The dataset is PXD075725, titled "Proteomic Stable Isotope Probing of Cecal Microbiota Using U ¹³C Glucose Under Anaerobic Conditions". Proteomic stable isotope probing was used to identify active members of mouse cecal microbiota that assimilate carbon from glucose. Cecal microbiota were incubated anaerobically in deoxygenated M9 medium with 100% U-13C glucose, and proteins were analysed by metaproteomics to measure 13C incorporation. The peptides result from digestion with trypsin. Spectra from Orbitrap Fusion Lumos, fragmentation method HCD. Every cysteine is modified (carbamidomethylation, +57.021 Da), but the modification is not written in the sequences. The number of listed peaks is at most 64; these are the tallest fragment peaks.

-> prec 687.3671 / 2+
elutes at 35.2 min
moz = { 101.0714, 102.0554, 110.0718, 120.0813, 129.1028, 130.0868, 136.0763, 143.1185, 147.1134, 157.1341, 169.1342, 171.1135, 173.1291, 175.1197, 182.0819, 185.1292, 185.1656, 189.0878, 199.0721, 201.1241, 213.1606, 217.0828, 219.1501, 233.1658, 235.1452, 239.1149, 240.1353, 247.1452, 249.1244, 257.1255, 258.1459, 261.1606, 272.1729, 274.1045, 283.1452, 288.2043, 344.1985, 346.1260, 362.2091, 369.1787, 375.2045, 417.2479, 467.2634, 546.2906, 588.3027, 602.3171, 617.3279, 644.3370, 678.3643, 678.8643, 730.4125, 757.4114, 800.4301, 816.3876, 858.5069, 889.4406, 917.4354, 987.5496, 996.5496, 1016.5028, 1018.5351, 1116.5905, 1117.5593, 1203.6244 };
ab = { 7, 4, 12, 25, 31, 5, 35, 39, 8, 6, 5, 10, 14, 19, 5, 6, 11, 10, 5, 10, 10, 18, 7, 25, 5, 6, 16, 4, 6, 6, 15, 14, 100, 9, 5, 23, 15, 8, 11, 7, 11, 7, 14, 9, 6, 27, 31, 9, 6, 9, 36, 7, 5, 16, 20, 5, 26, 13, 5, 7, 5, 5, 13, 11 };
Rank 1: GISEEKLAEELR, 99%
PTMs: none
Chemical formula: C58H100N16O22
Calculated monoisotopic mass: 1372.7198 Da
Bonds covered: 10 of 11
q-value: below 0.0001
Identified fragments:
175.1197: y1+
288.2043: y2+
417.2479: y3+
546.2906: y4+
617.3279: y5+
730.4125: y6+
858.5069: y7+
987.5496: y8+
1116.5905: y9+
1203.6244: y10+
602.3171: y10++
171.1135: b2+
258.1459: b3+
757.4114: b7+
240.1353: b3-H2O+
369.1787: b4-H2O+
143.1185: a2+
678.3643: p-H2O++
346.1260: internal SEE
102.0554: imm E
678.8643: p-H2O++ 13C